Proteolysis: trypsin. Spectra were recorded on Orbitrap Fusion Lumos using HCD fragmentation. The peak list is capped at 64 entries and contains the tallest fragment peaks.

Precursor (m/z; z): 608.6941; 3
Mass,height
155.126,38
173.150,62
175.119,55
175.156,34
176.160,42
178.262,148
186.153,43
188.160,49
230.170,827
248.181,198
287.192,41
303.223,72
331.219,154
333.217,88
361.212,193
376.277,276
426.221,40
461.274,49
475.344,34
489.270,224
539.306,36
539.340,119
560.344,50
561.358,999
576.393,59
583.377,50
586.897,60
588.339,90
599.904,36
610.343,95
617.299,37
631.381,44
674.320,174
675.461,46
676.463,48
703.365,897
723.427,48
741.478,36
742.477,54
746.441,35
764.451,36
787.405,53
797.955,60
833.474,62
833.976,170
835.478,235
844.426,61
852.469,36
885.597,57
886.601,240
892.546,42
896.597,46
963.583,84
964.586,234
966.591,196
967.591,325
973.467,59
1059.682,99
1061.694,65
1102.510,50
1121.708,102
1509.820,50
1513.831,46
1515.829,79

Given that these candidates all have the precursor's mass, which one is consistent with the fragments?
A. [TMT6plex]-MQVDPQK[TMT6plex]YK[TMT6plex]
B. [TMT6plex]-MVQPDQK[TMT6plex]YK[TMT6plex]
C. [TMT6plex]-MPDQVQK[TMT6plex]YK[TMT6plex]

Best fit: A
The matched b and y ions number 9 for A, 5 for B and 4 for C.

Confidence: 99%
Labelled peaks: intact tag (230.170), a1 (333.217), b1 (361.212), y1 (376.277), a2 (461.274), b2 (489.270), y2 (539.340), a3 (560.344), y5^2 (561.358), PQK[TMT6plex] internal (583.377), b3 (588.339), b4 (703.365), y8-18^2 (723.427), PQK[TMT6plex]Y internal (746.441), y3 (896.597), y5 (1121.708)